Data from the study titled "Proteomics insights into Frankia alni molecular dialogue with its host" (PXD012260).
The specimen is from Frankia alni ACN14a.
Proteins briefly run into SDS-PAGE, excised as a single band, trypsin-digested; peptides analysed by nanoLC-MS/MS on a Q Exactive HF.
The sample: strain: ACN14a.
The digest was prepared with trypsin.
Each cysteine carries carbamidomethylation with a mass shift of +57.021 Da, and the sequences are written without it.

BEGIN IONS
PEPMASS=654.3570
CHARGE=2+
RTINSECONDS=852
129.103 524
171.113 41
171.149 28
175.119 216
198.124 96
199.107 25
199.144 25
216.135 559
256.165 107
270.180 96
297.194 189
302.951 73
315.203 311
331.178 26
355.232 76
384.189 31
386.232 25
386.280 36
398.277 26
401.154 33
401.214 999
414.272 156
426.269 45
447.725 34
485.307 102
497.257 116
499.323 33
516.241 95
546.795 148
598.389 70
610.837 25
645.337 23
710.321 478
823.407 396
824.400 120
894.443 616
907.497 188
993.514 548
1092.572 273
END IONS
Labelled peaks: 175.119 [y_1] | 401.214 [y_3] | 516.241 [y_4] | 710.321 [y_6] | 823.407 [y_7] | 894.443 [y_8] | 447.725 [y_8++] | 993.514 [y_9] | 497.257 [y_9++] | 1092.572 [y_10] | 546.795 [y_10++] | 610.837 [y_11++] | 216.135 [b_2] | 315.203 [b_3] | 414.272 [b_4] | 485.307 [b_5] | 598.389 [b_6] | 907.497 [b_9] | 384.189 [y_3-NH3] | 198.124 [b_2-H2O] | 199.107 [b_2-NH3] | 297.194 [b_3-H2O] | 171.113 [internal VA] | 171.149 [internal VV-CO] | 199.144 [internal VV] | 270.180 [internal VVA] | 398.277 [internal KVVA]
Leading candidate: SKVVALGHDPER
Posterior probability: 0.99
Molecular formula: C56H94N18O18 | Theoretical neutral mass: 1306.6993 Da | Intensity explained: 84% | Bonds covered: 9 of 11 | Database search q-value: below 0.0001 | Source protein: Fructose-1,6-bisphosphatase (glpX, Q0RCQ6) | Neutral mass: 1306.699 Da